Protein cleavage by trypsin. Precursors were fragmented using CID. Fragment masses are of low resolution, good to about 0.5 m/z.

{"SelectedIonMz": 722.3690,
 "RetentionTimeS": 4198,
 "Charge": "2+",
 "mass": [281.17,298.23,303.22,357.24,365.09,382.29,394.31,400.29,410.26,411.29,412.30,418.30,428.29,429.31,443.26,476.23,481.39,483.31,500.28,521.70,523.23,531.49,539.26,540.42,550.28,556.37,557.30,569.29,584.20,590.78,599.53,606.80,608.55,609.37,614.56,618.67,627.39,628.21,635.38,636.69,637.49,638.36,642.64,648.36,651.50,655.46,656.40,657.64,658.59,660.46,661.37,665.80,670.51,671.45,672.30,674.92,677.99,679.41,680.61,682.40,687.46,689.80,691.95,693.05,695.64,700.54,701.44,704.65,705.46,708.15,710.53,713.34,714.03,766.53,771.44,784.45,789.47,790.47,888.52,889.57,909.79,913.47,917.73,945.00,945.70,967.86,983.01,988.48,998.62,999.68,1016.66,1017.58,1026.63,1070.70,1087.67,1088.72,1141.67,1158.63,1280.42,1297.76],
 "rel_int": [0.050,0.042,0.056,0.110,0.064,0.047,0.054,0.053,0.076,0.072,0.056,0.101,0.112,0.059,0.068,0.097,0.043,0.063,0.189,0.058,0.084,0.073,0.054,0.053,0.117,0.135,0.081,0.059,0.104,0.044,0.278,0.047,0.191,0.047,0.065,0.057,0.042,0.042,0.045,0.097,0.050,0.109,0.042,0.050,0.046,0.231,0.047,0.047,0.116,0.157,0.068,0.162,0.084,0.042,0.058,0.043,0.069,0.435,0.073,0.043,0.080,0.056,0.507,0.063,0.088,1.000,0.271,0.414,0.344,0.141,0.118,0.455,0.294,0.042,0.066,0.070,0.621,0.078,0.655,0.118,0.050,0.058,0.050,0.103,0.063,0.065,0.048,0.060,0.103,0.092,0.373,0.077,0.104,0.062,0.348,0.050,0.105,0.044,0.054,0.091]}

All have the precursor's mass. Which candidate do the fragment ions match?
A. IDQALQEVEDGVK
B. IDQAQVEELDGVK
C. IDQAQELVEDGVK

Select B (IDQAQVEELDGVK).

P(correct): 99%
Ions assigned:
y8	888.52
y7	789.47
parent-H2O++	713.34
y9	1016.66
y10	1087.67
y11-H2O++	599.53
b6	655.46
y11++	608.55
y6	660.46
b5	556.37
y8 isotope	889.57
b4	428.29
b3	357.24
b6-NH3	638.36
b10	1141.67
b9	1026.63
y9-H2O or a9	998.62
y4	418.30
b12	1297.76
y7 isotope	790.47
y9 isotope	1017.58
b4-H2O	410.26
y5	531.49
b7	784.45
y6 isotope	661.37
y7-H2O	771.44
y10-NH3	1070.70
b8	913.47
y3	303.22
b5-NH3	539.26
y10 isotope	1088.72
b6 isotope	656.40
b7-H2O	766.53
a6	627.39